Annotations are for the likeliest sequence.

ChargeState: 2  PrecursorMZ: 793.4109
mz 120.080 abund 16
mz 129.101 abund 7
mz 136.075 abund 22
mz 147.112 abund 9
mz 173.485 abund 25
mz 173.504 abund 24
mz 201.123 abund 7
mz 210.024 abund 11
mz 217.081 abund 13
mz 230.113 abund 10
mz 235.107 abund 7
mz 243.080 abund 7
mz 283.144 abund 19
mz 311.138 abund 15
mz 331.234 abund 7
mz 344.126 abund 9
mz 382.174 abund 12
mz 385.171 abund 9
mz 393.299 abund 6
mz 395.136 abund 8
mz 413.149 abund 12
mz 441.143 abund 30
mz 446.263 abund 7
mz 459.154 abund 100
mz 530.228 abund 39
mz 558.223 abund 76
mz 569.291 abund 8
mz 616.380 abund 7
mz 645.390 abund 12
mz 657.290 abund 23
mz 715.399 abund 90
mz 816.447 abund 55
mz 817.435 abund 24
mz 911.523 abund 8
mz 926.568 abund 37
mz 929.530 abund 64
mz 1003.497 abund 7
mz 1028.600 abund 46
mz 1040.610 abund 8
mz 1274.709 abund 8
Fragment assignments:
  147.112 y1 +K
  331.234 y3 +AL
  446.263 y4 +D
  715.399 y7 +PAT
  816.447 y8 +T
  929.530 y9 +L
  1028.600 y10 +V
  243.080 b2 +[Gln->pyro-Glu]-QM
  344.126 b3 +T
  459.154 b4 +D
  558.223 b5 +V
  657.290 b6 +V
  129.101 y1-H2O
  911.523 y9-H2O
  441.143 b4-H2O
  530.228 a5
  217.081 internal TD
  385.171 internal PATD
  569.291 internal PATDAL
Potential peptides:
1. [Gln->pyro-Glu]-QMTDVVLTPATDALK, high
Modified residues: cyclisation to pyroglutamate on the N-terminus; Elemental formula: C69H116N16O24S; Calculated monoisotopic mass: 1584.8069 Da; Precursor mass error: +0.2 ppm; Share of listed intensity explained: 67%; Protein match: Nuclear pore complex protein Nup93 (Nup93, Q8BJ71); Location: 229-243; Protein's organism: Mus musculus; Measured neutral mass: 1584.807 Da
Further peaks fit a co-eluting peptide: FYAYNPLAGGLLTGK, charge 2, m/z 792.92; its peaks: b2 311.138, b3 382.174, y7 645.390, y10 926.568, y11 1040.610, y13 1274.709

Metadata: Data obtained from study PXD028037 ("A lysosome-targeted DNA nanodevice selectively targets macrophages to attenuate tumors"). The sample derives from Mus musculus. Proteins were subjected to digestion with trypsin. Acquisition: HCD on Orbitrap Fusion Lumos.